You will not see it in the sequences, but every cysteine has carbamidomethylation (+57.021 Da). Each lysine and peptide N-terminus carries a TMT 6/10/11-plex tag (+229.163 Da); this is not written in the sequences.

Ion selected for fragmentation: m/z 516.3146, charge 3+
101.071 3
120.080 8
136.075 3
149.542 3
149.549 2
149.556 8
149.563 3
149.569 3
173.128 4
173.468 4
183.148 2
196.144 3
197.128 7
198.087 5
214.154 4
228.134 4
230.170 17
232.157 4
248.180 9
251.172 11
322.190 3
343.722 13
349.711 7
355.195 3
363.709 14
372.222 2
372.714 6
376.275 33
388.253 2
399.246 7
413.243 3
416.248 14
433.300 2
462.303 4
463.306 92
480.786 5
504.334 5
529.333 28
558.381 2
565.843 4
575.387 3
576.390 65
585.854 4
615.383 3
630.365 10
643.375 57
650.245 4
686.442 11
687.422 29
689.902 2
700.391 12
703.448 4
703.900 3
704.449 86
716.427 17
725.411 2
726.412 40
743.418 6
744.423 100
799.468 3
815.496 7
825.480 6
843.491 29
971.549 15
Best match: WINTVQLSK, firm
Precursor error: -4.2 ppm
Bonds covered: 8 of 8
Protein match: Gylcosyl hydrolase 115 C-terminal domain-containing protein (CTHT_0018210, G0S2R7)
Position in protein: 473-481
Species: Chaetomium thermophilum
Neutral mass: 1545.922 Da
Order not fixed by the main ion series: none
Fragment annotation: y1 +K at 376.28, y2 +S at 463.31, y2++ at 232.16, y3 +L at 576.39, y4 +Q at 704.45, b1 +W at 416.25, b2 +I at 529.33, b3 +N at 643.38, b4 +T at 744.42, b5 +V at 843.49, b6 +Q at 971.55, y3-H2O at 558.38, y4-H2O at 686.44, y4-NH3 at 687.42, y4-H2O++ at 343.72, b4-H2O at 726.41, b5-H2O at 825.48, a1 at 388.25, a3 at 615.38, a4 at 716.43, a5 at 815.50, internal IN at 228.13, Q immonium at 101.07, intact tag at 230.17

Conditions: The sample is from Thermochaetoides thermophila. Recorded for this sample: strain: CGMCC 3.17990; material: mycelium; medium: CCM medium; time: 3 days growth; temperature: 30, 50 and 55 °C mixed in one TMT set; fraction: 12. Proteolysis: trypsin. Spectra from Q Exactive Plus, fragmentation method HCD.